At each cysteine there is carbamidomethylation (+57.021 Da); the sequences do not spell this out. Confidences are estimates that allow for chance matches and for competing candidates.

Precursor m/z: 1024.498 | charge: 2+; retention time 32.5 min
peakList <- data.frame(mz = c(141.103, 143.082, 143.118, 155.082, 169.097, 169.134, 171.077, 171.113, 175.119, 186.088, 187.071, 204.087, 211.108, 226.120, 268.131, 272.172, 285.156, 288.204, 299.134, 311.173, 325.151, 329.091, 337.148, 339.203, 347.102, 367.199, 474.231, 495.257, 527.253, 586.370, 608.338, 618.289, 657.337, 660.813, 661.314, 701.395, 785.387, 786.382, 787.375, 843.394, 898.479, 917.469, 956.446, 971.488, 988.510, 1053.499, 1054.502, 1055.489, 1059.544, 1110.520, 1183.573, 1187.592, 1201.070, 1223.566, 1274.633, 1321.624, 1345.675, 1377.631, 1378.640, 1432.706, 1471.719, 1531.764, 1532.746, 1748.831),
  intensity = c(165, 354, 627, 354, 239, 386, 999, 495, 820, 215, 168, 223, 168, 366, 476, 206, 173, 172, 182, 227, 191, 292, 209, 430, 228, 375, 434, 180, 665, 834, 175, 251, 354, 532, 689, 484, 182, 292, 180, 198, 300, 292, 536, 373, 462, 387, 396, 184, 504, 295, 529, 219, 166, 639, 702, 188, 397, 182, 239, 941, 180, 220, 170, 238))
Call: AVEGCVSASQAATDDGQLLR
Reliability: 0.99
Other candidates: -
Modifications: only the fixed ones
Elemental formula: C82H138N26O33S
Calculated mass: 2046.9640 Da
Explained intensity: 36%
Cleavages seen: 14 of 19
Source protein: Talin 1 (TLN1, A0ABI7X3Y4)
Observed mass: 2046.981 Da
Ion assignments: y1 at 175.119 | y2 at 288.204 | y5 at 586.370 | y6 at 701.395 | y8 at 917.469 | y9 at 988.510 | y10 at 1059.544 | y11 at 1187.592 | y12 at 1274.633 | y13 at 1345.675 | y14 at 1432.706 | y15 at 1531.764 | y17 at 1748.831 | b2 at 171.113 | y9-NH3 at 971.488 | a2 at 143.118 | int(EGC-H2O) at 329.091 | int(EGC) at 347.102

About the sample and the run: Species sampled: Felis catus. Sample conditions: material: brain tissue; health: healthy. Digestion protease: trypsin. MS instrument: Q Exactive HF | fragmentation: HCD.